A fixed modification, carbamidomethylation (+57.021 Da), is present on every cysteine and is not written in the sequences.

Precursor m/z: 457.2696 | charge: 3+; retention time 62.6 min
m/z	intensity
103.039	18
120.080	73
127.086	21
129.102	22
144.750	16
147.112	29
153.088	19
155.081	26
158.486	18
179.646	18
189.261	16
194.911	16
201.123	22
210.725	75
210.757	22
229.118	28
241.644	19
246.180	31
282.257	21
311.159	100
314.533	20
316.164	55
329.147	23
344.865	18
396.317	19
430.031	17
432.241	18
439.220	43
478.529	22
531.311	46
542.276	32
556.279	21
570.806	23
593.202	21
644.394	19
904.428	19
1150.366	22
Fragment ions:
129.102,y1-H2O
147.112,y1
201.123,a2
229.118,b2
246.180,y2
432.241,y4
531.311,y5
542.276,b5
644.394,y6
Likeliest peptide: VEIEAIAIVGEVK [0.99]
Modifications: none | Theoretical neutral mass: 1368.7864 Da | Precursor mass error: +0.4 ppm | Intensity explained: 24% | Bonds covered: 7 of 12 | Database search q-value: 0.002 | Protein: 2-iminobutanoate/2-iminopropanoate deaminase-like isoform X2 (LOC116288938, A0A6P8HGF7) | Location: 129-141

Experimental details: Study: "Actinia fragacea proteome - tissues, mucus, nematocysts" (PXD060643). This one is from Actinia fragacea. Conditions of this sample: extract: SDT buffer protein extract, trypsin digest. Proteins were digested with trypsin. Instrument = Q Exactive HF.